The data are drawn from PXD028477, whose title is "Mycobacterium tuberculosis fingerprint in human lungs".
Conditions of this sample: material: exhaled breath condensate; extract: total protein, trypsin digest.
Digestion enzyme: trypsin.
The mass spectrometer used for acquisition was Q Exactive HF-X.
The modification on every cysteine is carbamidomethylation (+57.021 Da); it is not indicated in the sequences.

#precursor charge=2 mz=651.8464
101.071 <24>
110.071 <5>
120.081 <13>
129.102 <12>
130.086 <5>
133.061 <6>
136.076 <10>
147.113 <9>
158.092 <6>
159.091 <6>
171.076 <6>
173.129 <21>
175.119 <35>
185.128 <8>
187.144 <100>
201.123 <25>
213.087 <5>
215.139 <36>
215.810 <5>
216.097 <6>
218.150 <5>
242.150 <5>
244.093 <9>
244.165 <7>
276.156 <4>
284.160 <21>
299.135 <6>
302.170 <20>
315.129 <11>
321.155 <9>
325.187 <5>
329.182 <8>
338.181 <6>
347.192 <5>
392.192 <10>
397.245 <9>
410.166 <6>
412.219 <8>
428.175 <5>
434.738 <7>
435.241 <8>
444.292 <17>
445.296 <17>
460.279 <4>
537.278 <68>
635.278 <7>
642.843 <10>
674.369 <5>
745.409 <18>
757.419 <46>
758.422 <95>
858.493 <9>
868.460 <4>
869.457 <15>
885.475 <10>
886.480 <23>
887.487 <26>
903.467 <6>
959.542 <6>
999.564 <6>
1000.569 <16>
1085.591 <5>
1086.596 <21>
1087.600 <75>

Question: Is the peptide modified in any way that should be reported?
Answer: No, none.

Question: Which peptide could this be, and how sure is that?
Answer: QSGATIADVLAEK
Match probability: 99%

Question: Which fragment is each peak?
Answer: 101.071: a1 | 129.102: y1-18 | 130.086: y1-17 | 147.113: y1 | 216.097: b2 | 276.156: y2 | 329.182: y3-18 | 347.192: y3 | 428.175: b5-17 | 460.279: y4 | 642.843: p-18^2 | 674.369: y6 | 745.409: y7 | 858.493: y8 | 959.542: y9 | 1087.600: y11
Likely interfering peptide: TISLQPTDGLVR [z=2] - 175.119: y1 | 215.139: b2 | 302.170: b3 | 444.292: y4 | 757.419: y7 | 885.475: y8 | 1085.591: y10